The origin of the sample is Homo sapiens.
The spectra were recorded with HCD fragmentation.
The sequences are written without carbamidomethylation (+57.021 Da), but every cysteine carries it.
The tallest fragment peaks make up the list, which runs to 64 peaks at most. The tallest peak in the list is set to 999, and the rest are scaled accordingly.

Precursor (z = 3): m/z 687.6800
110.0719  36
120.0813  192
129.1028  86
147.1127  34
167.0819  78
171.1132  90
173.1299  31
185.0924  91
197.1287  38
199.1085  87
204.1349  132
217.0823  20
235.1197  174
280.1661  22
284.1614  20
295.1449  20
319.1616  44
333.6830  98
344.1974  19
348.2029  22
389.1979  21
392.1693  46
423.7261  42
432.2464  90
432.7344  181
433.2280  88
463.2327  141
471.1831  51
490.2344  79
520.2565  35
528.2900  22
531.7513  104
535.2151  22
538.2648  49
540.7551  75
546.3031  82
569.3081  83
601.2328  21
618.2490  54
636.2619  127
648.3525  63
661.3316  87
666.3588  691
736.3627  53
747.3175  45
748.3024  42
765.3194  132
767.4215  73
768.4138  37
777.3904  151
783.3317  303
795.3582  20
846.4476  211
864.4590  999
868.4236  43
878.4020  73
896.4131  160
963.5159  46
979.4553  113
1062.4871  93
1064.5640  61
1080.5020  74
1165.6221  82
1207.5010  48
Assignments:
147.1127 → y_1 +K
204.1349 → y_2 +G
319.1616 → y_3 +D
432.2464 → y_4 +L
569.3081 → y_5 +H
666.3588 → y_6 +P
333.6830 → y_6++
864.4590 → y_8 +PT
432.7344 → y_8++
1165.6221 → y_11 +TTV
217.0823 → b_2 +TN[+0.9840]
636.2619 → b_6
783.3317 → b_7 +F
896.4131 → b_8 +I
129.1028 → y_1-H2O
648.3525 → y_6-H2O
846.4476 → y_8-H2O
423.7261 → y_8-H2O++
471.1831 → b_5-H2O
618.2490 → b_6-H2O
765.3194 → b_7-H2O
878.4020 → b_8-H2O
979.4553 → b_9-H2O
1080.5020 → b_10-H2O
868.4236 → a_8
171.1132 → int. PT-CO
197.1287 → int. VP
199.1085 → int. PT
235.1197 → int. PH
295.1449 → int. FF
348.2029 → int. PHL
463.2327 → int. PHLD
546.3031 → int. PTPHL
661.3316 → int. PTPHLD
110.0719 → immonium H
120.0813 → immonium F
ID: TN[+0.9840]GSQFFITTVPTPHLDGK
Conf.: secure
PTMs: deamidation on N2
Elemental formula: C93H141N23O30
Calculated monoisotopic mass: 2060.0215 Da
Mass error: -1.6 ppm
Share of listed intensity explained: 77%
Protein: Peptidyl-prolyl cis-trans isomerase D (PPID, Q08752)
Taxon: Homo sapiens
Observed mass: 2060.018 Da
Residues whose order the peaks leave open: T1-N2, G3-F6, T9-V11, P12-T13